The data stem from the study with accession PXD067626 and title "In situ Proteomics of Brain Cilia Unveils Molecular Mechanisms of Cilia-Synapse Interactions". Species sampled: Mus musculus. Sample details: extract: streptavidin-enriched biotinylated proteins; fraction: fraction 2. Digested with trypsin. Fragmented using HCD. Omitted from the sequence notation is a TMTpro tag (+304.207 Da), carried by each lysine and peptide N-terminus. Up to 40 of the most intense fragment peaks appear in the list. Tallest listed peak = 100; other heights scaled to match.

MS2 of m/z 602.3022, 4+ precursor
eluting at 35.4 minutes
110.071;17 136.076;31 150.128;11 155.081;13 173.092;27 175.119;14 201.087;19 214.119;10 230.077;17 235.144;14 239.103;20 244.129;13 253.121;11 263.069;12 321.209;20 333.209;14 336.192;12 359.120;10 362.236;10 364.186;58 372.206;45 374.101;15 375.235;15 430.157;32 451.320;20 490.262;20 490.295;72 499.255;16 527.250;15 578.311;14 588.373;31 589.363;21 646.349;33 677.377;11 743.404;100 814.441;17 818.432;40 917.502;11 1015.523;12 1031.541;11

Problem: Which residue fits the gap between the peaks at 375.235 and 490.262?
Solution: The two peaks differ by 115.027; this matches aspartate (D), residue mass 115.027.

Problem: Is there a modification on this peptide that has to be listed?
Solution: Yes, modified as follows: oxidation on M11.

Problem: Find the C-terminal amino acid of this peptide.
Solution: It is arginine (R).

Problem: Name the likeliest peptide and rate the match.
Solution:
1. GQVGGDVNVEM(ox)DAAPGVDLSR | confident

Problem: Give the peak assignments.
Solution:
- y1, 175.119
- y3, 375.235
- y4, 490.262
- y6, 646.349
- y7, 743.404
- y7²⁺, 372.206
- y8, 814.441
- b1, 362.236
- b2, 490.295
- b3, 589.363
- b6, 818.432
- b7, 917.502
- b8, 1031.541
- internal PG, 155.081
- internal VN, 214.119
- internal GGD, 230.077
- internal M(ox)D, 263.069

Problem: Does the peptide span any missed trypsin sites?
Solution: It has none.

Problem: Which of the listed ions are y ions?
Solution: y1, y3, y4, y6, y7 and y8.